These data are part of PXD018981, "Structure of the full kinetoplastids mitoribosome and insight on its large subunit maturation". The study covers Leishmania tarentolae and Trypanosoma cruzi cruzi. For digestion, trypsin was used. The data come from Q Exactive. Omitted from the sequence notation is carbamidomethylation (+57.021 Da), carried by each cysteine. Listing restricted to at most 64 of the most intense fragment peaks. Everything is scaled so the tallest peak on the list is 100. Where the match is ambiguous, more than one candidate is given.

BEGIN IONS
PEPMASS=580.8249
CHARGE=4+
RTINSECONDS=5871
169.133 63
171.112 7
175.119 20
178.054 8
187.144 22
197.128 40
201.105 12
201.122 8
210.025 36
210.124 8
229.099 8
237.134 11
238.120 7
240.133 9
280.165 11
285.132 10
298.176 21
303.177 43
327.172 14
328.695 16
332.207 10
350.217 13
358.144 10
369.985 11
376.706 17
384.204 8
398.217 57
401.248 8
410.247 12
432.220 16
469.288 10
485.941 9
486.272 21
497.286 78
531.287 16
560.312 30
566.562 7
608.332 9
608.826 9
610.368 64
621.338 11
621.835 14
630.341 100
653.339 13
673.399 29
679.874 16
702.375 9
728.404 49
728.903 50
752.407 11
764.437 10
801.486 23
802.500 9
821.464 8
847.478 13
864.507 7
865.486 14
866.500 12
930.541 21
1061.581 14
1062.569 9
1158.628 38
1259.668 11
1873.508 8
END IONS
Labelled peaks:
y1 +R: 175.119
y2 +Q: 303.177
y3 +E: 432.220
y4 +K: 560.312
y5 +L: 673.399
y6 +K: 801.486
y6^2: 401.248
y7 +E: 930.541
y8 +M: 1061.581
y8^2: 531.287
y9 +P: 1158.628
y10 +T: 1259.668
y10^2: 630.341
y11^2 +V: 679.874
y12^2 +P: 728.404
y12^3: 485.941
b3 +LFH: 398.217
b4 +V: 497.286
b5 +I: 610.368
b7 +PG: 764.437
b8 +T: 865.486
y5-NH3^2: 328.695
y10-H2O^2: 621.338
y10-NH3^2: 621.835
b8-H2O: 847.478
a4: 469.288
int. PV-CO: 169.133
int. PV: 197.128
int. PM-CO: 201.105
int. VT: 201.122
int. PM: 229.099
int. HV: 237.134
int. TPV-H2O: 280.165
int. FH: 285.132
int. TPV: 298.176
int. HVI: 350.217
int. PME: 358.144
int. FHV: 384.204
y12^2 isotope: 728.903
Possible sequences:
- LFHVIPGTPVTPMEKLKEQR (confidence 99%)
Chemical formula: C106H174N28O28S; Precursor mass error: -2.9 ppm; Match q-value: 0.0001; Neutral mass: 2319.270 Da; Residues whose order the peaks leave open: L1-H3, P6-G7